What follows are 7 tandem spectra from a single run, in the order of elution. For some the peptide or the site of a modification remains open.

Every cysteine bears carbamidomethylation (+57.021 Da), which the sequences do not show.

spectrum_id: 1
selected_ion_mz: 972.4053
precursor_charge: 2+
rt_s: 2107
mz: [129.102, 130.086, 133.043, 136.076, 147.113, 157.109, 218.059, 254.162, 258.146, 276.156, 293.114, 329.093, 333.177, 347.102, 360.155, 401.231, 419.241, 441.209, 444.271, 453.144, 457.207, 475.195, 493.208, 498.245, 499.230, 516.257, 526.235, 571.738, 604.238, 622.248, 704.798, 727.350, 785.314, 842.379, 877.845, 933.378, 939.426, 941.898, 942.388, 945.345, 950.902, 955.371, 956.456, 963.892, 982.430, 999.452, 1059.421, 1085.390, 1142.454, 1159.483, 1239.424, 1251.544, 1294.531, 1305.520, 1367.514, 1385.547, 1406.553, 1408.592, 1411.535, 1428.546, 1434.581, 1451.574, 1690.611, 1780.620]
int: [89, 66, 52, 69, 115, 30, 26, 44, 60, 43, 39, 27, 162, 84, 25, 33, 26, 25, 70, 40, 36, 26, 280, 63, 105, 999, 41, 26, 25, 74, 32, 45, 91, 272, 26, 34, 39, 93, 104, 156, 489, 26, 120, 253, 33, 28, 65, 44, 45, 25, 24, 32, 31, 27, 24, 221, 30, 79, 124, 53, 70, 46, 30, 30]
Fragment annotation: y(1) +K (147.113) | y(2) +E (276.156) | y(3) +G (333.177) | y(4) +C (493.208) | y(5) +E (622.248) | y(6) +Y (785.314) | y(7) +C (945.345) | y(11) (1428.546) | b(2) +RP (254.162) | b(3) +F (401.231) | b(4) +D (516.257) | b(6) +PN (727.350) | b(7) +D (842.379) | b(8) +R[Deamidated] (999.452) | b(9) +C (1159.483) | y(1)-H2O (129.102) | y(1)-NH3 (130.086) | y(2)-H2O (258.146) | y(4)-H2O (475.195) | y(5)-H2O (604.238) | y(8)-NH3 (1085.390) | y(11)-NH3 (1411.535) | b(4)-H2O (498.245) | b(4)-NH3 (499.230) | b(8)-NH3 (982.430) | b(9)-NH3 (1142.454) | b(9)-NH3(2+) (571.738) | b(10)-NH3 (1305.520) | b(11)-NH3 (1434.581) | precursor-NH3(2+) (963.892) | int CG (218.059) | int YE (293.114) | int ECG-H2O (329.093) | int ECG (347.102) | int PFD (360.155) | int CYE (453.144) | int PFDP (457.207) | imm. C(cam) (133.043) | imm. Y (136.076)
Candidate sequences:
1) RPFDPNDR[Deamidated]CYECGEK [0.99]
Source protein: Serine/arginine-rich splicing factor 7 (SRSF7, Q16629)
Neutral mass: 1942.796 Da

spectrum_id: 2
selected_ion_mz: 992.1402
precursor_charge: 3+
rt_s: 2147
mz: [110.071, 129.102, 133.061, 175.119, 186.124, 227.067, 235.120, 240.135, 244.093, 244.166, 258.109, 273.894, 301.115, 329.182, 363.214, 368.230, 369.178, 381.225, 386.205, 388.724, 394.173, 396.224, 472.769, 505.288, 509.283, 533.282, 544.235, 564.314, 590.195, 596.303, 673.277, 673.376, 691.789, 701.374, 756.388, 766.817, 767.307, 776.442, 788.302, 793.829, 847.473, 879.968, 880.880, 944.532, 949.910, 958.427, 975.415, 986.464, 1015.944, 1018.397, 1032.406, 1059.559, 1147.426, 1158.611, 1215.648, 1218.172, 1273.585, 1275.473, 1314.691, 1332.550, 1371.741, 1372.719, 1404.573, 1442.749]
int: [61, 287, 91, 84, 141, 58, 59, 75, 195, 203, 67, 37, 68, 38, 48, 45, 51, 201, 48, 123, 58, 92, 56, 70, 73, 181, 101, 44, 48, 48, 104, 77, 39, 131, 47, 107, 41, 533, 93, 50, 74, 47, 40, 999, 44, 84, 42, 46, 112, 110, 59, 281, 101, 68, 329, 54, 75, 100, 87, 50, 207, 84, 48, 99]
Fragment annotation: y(2) +PK (244.166) | y(3) +H (381.225) | y(4) +Q (509.283) | y(7) +PGL (776.442) | y(7)(2+) (388.724) | y(8) +A (847.473) | y(9) +P (944.532) | y(9)(2+) (472.769) | y(10) +D (1059.559) | y(12) +GV (1215.648) | y(14) +GV (1371.741) | b(2) +DQ (244.093) | b(3) +G (301.115) | b(5) +KD (544.235) | b(6) +E (673.277) | b(7) +D (788.302) | b(9) +TE (1018.397) | b(10) +E (1147.426) | b(13)(2+) +QKE (766.817) | b(18)(2+) (958.427) | b(19)(2+) +D (1015.944) | y(1)-H2O (129.102) | y(3)-H2O (363.214) | b(2)-NH3 (227.067) | b(14)-NH3(2+) (793.829) | b(18)-NH3(2+) (949.910) | precursor-NH3(3+) (986.464) | int GK (186.124) | int HP (235.120) | int EQ (258.109) | int KEA (329.182) | int GVDP (369.178) | int EQK (386.205) | int PGLQ (396.224) | int PGLQH (533.282) | int PAPGLQ (564.314) | imm. H (110.071)
Candidate sequences:
1) DQGKDEDTEEQKEAGVGVDPAPGLQHPK [0.99]
Source protein: Phospholipid-transporting ATPase ABCA7 (ABCA7, Q8IZY2)
Neutral mass: 2973.399 Da

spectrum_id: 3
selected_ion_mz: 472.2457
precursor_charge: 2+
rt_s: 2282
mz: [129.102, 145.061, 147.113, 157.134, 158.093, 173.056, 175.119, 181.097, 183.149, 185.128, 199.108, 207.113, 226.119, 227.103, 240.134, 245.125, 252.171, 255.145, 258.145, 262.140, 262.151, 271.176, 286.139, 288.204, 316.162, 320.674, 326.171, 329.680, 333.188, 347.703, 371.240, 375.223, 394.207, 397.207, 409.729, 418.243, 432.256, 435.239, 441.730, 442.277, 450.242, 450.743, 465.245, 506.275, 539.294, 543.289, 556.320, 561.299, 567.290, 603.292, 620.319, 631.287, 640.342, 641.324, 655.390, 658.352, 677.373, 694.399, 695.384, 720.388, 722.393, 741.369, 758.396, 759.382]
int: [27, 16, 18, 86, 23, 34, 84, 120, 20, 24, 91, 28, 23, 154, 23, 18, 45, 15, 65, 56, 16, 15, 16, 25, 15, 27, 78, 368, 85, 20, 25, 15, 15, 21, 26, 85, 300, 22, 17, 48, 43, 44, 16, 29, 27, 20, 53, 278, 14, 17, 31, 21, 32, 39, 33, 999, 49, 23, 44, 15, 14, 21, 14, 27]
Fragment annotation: y(1) +R (175.119) | y(2) +S (262.151) | y(3) +A (333.188) | y(4) +V (432.256) | y(5) +E (561.299) | y(6) +P (658.352) | y(6)(2+) (329.680) | b(2) +N[Deamidated]G (173.056) | b(3) +I (286.139) | y(1)-NH3 (158.093) | y(2)-NH3 (245.125) | y(3)-NH3 (316.162) | y(5)-H2O (543.289) | y(6)-H2O (640.342) | y(6)-NH3 (641.324) | y(6)-H2O(2+) (320.674) | a(2) (145.061) | a(3) (258.145) | int PE-CO (199.108) | int PE (227.103) | int PEV (326.171) | int GIPE (397.207)
Candidate sequences:
1) N[Deamidated]GIPEVASR [0.99]
Source protein: Cone cGMP-specific 3',5'-cyclic phosphodiesterase subunit alpha' (PDE6C, P51160)
Neutral mass: 942.477 Da

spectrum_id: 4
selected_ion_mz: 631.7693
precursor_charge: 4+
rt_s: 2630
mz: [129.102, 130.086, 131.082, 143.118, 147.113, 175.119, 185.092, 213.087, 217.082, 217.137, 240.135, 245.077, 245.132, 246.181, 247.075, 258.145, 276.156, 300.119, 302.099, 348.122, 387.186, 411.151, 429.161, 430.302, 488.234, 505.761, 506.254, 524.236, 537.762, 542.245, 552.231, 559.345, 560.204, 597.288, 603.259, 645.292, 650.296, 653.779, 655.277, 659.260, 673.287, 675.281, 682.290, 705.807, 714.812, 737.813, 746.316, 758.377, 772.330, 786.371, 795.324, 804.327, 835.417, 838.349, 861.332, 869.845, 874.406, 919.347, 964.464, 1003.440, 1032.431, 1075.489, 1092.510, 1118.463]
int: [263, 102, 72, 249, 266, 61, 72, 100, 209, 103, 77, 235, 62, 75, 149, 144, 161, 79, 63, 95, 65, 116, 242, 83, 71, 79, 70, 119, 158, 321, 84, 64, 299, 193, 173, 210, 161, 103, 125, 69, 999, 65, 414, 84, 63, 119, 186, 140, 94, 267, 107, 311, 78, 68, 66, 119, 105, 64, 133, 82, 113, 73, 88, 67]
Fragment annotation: y(1) +K (147.113) | y(2) +E (276.156) | y(4) +M[Oxidation]E (552.231) | y(6) +GH (746.316) | y(7) +K (874.406) | y(8) +E (1003.440) | y(9) +D (1118.463) | y(10)(2+) +S (603.259) | y(11)(2+) +T (653.779) | y(12)(2+) +G (682.290) | y(14)(2+) +DE (804.327) | y(15)(2+) +M (869.845) | b(5) (542.245) | b(6) +M (673.287) | b(7) +L (786.371) | b(9) +MD (1032.431) | y(1)-H2O (129.102) | y(1)-NH3 (130.086) | y(2)-H2O (258.145) | y(3)-H2O (387.186) | y(4)-CH4SO (488.234) | y(12)-CH4SO(2+) (650.296) | y(13)-H2O(2+) (737.813) | y(14)-CH4SO(2+) (772.330) | y(14)-H2O(2+) (795.324) | y(15)-NH3(2+) (861.332) | b(5)-H2O (524.236) | b(6)-H2O (655.277) | a(6) (645.292) | a(7) (758.377) | int PD-CO (185.092) | int PD (213.087) | int SE (217.082) | int ML-CO (217.137) | int DE (245.077) | int ML (245.132) | int MD (247.075) | int PDS (300.119) | int DEG (302.099) | int SEM (348.122) | int PDSE (429.161) | int PDSEM (560.204)
Candidate sequences:
1) IPDSEMLMDEGTSDEKGHM[Oxidation]EEK [0.99]
Source protein: Soluble lamin-associated protein of 75 kDa (FAM169A, Q9Y6X4)
Neutral mass: 2523.048 Da

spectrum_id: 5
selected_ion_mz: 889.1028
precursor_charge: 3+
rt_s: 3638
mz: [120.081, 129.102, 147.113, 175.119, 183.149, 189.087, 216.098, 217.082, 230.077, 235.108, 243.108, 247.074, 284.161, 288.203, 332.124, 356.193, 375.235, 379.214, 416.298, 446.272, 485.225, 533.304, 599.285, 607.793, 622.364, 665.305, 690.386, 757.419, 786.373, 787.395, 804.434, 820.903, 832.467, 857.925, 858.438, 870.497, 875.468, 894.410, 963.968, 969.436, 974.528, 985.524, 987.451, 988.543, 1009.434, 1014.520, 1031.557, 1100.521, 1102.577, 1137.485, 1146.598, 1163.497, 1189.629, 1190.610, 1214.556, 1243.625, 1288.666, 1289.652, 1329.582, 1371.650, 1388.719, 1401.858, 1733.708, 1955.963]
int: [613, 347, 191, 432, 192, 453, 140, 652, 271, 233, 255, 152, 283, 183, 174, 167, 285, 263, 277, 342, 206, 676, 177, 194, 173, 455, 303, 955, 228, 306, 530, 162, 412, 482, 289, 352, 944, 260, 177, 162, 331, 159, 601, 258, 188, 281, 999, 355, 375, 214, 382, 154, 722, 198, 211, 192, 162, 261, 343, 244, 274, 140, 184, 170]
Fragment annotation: y(1) +R (175.119) | y(2) +I (288.203) | y(3) +S (375.235) | y(4) +A (446.272) | y(5) +S (533.304) | y(6) +R[Deamidated] (690.386) | y(7) +N (804.434) | y(8) +A (875.468) | y(9) +V (974.528) | y(10) +G (1031.557) | y(11) +A (1102.577) | y(12) +S (1189.629) | b(7) (786.373) | b(9) +SN (987.451) | b(10) +I (1100.521) | b(11)(2+) +N (607.793) | b(12)(2+) +D (665.305) | y(7)-NH3 (787.395) | y(8)-NH3 (858.438) | y(10)-NH3 (1014.520) | b(9)-H2O (969.436) | b(9)-H2O(2+) (485.225) | b(11)-NH3(2+) (599.285) | int TS (189.087) | int SAG (216.098) | int ND (230.077) | int FS (235.108) | imm. F (120.081)
Candidate sequences:
1) LTGFHETSNINDFSAGVANR[Deamidated]SASIR [0.99]
Source protein: Glutamine synthetase (GLUL, P15104)
Neutral mass: 2664.287 Da
Probable second peptide in the scan: SEMDENQIQM[Oxidation]AGDDVDLPEDLRK/3 at m/z 888.73, with y(1) (147.113) | b(2) (217.082) | y(3) (416.298) | y(6) (757.419) | y(7) (870.497) | y(8) (985.524)

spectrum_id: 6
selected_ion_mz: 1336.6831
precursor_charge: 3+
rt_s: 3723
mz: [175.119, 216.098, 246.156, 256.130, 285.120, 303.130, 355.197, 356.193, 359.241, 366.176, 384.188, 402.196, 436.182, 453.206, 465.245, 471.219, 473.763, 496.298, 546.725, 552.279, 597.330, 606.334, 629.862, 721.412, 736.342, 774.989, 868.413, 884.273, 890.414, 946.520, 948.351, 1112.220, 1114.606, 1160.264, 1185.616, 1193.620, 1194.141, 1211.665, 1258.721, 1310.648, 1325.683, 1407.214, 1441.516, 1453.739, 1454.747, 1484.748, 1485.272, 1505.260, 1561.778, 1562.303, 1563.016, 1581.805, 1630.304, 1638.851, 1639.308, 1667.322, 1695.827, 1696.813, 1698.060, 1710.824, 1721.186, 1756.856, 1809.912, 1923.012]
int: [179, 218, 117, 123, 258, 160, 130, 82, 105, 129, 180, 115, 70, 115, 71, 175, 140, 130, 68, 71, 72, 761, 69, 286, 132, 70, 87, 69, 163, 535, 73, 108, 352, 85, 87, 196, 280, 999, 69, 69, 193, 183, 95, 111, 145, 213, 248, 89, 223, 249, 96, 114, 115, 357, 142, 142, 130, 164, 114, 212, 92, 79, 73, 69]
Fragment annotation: y(1) +R (175.119) | y(2) +A (246.156) | y(3) +L (359.241) | y(4) +H (496.298) | y(6) +PQ (721.412) | y(8) +PQ (946.520) | y(8)(2+) (473.763) | y(10) +PA (1114.606) | y(11) +P (1211.665) | y(11)(2+) (606.334) | y(12) +N (1325.683) | y(13) +Q (1453.739) | y(14) +Q (1581.805) | y(16) +LN[Deamidated] (1809.912) | y(17) +L (1923.012) | y(22)(2+) (1194.141) | y(28)(2+) (1484.748) | y(30)(2+) +PG (1561.778) | y(32)(2+) +PG (1638.851) | y(33)(2+) +G (1667.322) | b(2) +SQ (216.098) | b(3) +S (303.130) | b(4) +V (402.196) | y(8)-NH3(2+) (465.245) | y(22)-NH3(2+) (1185.616) | y(32)-NH3(2+) (1630.304) | b(3)-H2O (285.120) | b(4)-H2O (384.188) | b(5)-H2O (471.219) | b(10)-H2O (868.413) | int PGPN (366.176) | y(13) 13C (1454.747)
Candidate sequences:
1) SQSVSVSGPGPGPGPGLCPGPNVLLN[Deamidated]QQNPPAPQPQHLAR [0.45]
2) SQSVSVSGPGPGPGPGLCPGPNVLLNQQ[Deamidated]NPPAPQPQHLAR [0.35]
3) SQSVSVSGPGPGPGPGLCPGPNVLLNQQN[Deamidated]PPAPQPQHLAR [0.05]
4) SQSVSVSGPGPGPGPGLCPGPNVLLNQ[Deamidated]QNPPAPQPQHLAR [0.05]
The doubt is over which residue is modified.
Source protein: Cleavage stimulation factor subunit 2 tau variant (CSTF2T, Q9H0L4)
Neutral mass: 4007.027 Da

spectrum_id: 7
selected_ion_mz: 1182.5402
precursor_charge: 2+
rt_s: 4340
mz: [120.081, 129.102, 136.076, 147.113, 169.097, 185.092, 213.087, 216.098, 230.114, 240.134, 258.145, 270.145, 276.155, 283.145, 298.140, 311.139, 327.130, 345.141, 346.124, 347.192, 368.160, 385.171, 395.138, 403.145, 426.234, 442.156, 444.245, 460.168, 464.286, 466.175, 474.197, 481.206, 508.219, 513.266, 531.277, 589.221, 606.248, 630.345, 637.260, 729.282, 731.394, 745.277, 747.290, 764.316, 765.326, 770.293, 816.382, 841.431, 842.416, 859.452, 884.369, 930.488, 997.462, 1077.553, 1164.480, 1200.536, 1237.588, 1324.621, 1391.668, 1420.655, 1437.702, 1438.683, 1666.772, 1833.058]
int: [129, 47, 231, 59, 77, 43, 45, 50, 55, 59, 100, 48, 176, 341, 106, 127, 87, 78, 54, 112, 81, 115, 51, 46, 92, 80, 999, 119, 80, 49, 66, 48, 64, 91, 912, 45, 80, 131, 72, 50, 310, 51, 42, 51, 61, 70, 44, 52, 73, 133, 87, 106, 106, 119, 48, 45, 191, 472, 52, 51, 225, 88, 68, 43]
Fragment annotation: y(1) +K (147.113) | y(2) +E (276.155) | y(3) +A (347.192) | y(4) +P (444.245) | y(5) +S (531.277) | y(6) +V (630.345) | y(7) +T (731.394) | y(8) +Q (859.452) | y(9) +A (930.488) | y(10) +F (1077.553) | y(11) +C (1237.588) | y(12) +S (1324.621) | y(13) +L (1437.702) | b(2) +YF (311.139) | b(3) +G (368.160) | b(7) (770.293) | y(1)-H2O (129.102) | y(2)-H2O (258.145) | y(4)-H2O (426.234) | y(5)-H2O (513.266) | b(5)-H2O (508.219) | b(6)-H2O (637.260) | a(2) (283.145) | int PA (169.097) | int SP (185.092) | int GGT (216.098) | int QT (230.114) | int PAE (298.140) | int GGTE (345.141) | int TED (346.124) | int SPAE (385.171) | int SCF (395.138) | int GTED (403.145) | int SCFA (466.175) | imm. F (120.081) | imm. Y (136.076)
Candidate sequences:
1) YFGGTEDR[Deamidated]LSCFAQTVSPAEK [0.99]
Source protein: Fascin (FSCN1, Q16658)
Neutral mass: 2363.066 Da

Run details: organism=Homo sapiens. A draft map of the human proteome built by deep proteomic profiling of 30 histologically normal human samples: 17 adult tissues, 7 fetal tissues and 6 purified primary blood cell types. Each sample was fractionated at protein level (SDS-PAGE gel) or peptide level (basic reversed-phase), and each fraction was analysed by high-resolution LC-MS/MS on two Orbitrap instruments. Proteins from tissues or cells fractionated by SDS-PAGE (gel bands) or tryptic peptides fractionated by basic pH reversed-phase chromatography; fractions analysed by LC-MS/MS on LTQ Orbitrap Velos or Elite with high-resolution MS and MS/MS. Sample conditions: clinical group: histologically normal; time: adult; material: retina; extract: basic reversed-phase peptide fractionation; method: basic reversed-phase fractionation, LTQ Orbitrap Elite; fraction: 17. Cleavage enzyme: trypsin. Tandem mass spectra were obtained by HCD.